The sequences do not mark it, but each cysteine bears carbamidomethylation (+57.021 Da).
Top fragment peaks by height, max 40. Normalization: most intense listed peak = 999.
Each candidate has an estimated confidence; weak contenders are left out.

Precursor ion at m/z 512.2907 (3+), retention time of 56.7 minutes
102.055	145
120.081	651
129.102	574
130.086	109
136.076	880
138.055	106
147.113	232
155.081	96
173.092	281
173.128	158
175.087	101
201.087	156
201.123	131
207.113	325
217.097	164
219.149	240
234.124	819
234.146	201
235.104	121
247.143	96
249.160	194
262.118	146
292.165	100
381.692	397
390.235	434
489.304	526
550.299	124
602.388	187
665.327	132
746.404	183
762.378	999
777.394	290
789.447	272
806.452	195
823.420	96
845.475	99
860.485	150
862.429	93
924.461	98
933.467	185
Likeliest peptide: AEYKVVDGAIVGVSK
Reliability: fairly high, 90%
Runners-up: none found
Chemical formula: C69H115N17O22
Theoretical neutral mass: 1533.8403 Da
Intensity explained: 39%
Bond coverage: 8 of 14
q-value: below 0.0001
Stretches of unproven order: A1-E2, Y3-V6, D7-G8, G12-V13
Matched peaks:
147.113 → y1
234.146 → y2
390.235 → y4
489.304 → y5
602.388 → y6
845.475 → y9
201.087 → b2
862.429 → b8
933.467 → b9
129.102 → y1-H2O
130.086 → y1-NH3
173.092 → a2
102.055 → E immonium
136.076 → Y immonium

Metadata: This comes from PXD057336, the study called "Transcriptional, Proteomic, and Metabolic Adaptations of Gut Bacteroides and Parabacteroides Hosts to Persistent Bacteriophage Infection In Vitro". Proteolytic enzyme: trypsin. These are HCD spectra acquired on Orbitrap Exploris 480.